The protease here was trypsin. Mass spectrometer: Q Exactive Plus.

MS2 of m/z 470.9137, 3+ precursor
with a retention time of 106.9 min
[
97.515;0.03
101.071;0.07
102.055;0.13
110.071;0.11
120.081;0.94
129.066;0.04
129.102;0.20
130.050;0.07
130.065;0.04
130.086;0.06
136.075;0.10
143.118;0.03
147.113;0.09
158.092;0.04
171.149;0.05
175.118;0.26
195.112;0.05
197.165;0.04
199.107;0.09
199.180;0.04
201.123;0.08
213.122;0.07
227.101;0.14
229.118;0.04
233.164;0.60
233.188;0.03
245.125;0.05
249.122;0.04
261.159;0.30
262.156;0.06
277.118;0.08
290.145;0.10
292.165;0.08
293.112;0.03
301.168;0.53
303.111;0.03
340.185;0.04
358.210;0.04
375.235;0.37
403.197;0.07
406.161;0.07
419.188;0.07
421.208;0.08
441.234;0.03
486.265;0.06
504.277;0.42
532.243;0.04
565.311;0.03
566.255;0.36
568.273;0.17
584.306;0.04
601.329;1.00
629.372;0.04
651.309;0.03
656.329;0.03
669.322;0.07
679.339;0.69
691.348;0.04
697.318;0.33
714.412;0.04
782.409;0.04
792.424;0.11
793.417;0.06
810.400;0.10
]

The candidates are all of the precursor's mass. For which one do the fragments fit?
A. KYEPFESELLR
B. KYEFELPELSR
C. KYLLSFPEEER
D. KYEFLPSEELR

B - KYEFELPELSR. Matched b and y fragment ions: 3 for A, 11 for B, 2 for C and 4 for D.

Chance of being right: 0.99
Interpreted peaks: 601.329 is y(5); 120.081 is imm F; 301.168 is y(5)²⁺; 504.277 is y(4); 375.235 is y(3); 697.318 is b(5); 175.118 is y(1); 568.273 is b(4); 227.101 is int. PE; 102.055 is imm E; 810.400 is b(6); 136.075 is imm Y; 199.107 is int. PE-CO; 201.123 is int. LS; 421.208 is b(3); 277.118 is int. EF; 292.165 is b(2); 406.161 is int. EFE; 403.197 is b(3)-H2O; 669.322 is a(5); 486.265 is y(4)-H2O; 245.125 is y(2)-NH3; 158.092 is y(1)-NH3; 340.185 is int. ELP; 358.210 is y(3)-NH3; 782.409 is a(6); 714.412 is y(6); 584.306 is y(5)-NH3; 249.122 is int. EF-CO; 293.112 is int. YE